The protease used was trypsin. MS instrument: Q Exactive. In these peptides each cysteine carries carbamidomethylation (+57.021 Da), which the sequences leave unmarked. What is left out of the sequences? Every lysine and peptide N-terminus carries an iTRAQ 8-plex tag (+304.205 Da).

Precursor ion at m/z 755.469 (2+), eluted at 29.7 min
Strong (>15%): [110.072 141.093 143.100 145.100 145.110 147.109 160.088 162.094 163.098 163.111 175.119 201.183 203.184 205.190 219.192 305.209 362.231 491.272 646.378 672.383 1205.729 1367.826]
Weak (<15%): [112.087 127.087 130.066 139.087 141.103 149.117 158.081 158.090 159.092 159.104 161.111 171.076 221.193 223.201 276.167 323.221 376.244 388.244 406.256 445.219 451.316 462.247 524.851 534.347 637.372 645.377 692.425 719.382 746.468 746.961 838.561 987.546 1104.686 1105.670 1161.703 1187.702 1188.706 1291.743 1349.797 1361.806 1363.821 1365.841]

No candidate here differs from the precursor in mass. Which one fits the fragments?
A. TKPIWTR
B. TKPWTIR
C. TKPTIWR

TKPIWTR, choice A.

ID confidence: 0.95
Peak labels:
  112.087 imm(R-NH3)
  158.090 y1-NH3
  159.092 imm(W)
  175.119 y1
  276.167 y2
  406.256 b1
  445.219 y3-NH3
  462.247 y3
  524.851 b4 2+
  672.383 y5
  746.468 parent-H2O 2+
  746.961 parent-NH3 2+
  838.561 b2
  1104.686 y6